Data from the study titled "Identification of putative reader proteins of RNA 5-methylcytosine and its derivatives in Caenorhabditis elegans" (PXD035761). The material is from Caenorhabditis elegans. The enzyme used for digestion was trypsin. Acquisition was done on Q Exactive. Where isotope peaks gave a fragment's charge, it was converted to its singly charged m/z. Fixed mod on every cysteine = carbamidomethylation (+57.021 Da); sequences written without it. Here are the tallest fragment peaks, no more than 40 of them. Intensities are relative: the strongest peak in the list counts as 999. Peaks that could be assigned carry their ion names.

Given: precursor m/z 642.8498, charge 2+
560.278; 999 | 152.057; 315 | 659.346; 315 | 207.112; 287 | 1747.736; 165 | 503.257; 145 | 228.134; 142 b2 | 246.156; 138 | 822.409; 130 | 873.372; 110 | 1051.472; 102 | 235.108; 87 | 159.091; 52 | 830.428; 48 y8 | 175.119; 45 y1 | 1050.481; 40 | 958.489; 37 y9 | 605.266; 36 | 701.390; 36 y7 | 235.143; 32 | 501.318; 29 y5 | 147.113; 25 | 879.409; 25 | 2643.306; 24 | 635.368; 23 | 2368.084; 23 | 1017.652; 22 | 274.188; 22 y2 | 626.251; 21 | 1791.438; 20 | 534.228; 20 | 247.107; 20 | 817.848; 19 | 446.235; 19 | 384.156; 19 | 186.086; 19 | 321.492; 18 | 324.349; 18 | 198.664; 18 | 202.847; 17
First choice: LNVQEEAAGVVR - 90%
Mods: none | Monoisotopic mass: 1283.6834 Da | Bond coverage: 7 of 11 | Taxon: Caenorhabditis elegans | Precursor neutral mass: 1283.685 Da | Residues whose order the peaks leave open: L1-N2, E6-A7, A8-V10